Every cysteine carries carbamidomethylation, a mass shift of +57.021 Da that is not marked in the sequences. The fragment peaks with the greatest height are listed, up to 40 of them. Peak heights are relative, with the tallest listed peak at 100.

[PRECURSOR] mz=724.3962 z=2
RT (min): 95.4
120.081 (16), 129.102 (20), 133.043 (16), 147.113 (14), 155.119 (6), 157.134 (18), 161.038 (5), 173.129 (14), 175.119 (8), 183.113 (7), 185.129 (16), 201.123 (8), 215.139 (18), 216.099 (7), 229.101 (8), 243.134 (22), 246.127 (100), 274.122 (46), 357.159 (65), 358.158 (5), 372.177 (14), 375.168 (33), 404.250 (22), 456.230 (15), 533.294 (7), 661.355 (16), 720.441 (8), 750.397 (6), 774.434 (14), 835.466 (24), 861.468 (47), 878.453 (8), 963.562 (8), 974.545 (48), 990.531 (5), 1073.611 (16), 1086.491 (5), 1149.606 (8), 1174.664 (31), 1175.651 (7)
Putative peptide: CLTVLSLQESGLK (very strong)
Molecular formula: C62H110N16O21S | Theoretical neutral mass: 1446.7752 Da | Mass error: +1.8 ppm | Explained intensity: 73% | Backbone bonds with an ion: 9 of 12 | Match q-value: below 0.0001 | Species: Mus musculus
Fragment assignments: {"129.102": "y1-H2O", "133.043": "a1", "147.113": "y1", "173.129": "int(TV-CO)", "183.113": "int(TV-H2O)", "201.123": "int(TV)", "215.139": "int(LT)", "246.127": "a2", "274.122": "b2", "357.159": "b3-H2O", "375.168": "b3", "404.250": "y4", "456.230": "b4-H2O", "533.294": "y5", "661.355": "y6", "774.434": "y7", "861.468": "y8", "974.545": "y9", "1073.611": "y10", "1174.664": "y11"}
Apparently also in the isolation window: IEEIKDFLLTAR, charge 2, m/z 724.41; its peaks: y1 175.119, b2 243.134, b3 372.177, y6 720.441, y7 835.466, y8 963.562

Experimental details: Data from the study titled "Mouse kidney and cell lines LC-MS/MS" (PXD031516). Derived from Mus musculus. Recorded for this sample: genotype: wild type. Digestion enzyme: trypsin. Fragmentation mode: HCD.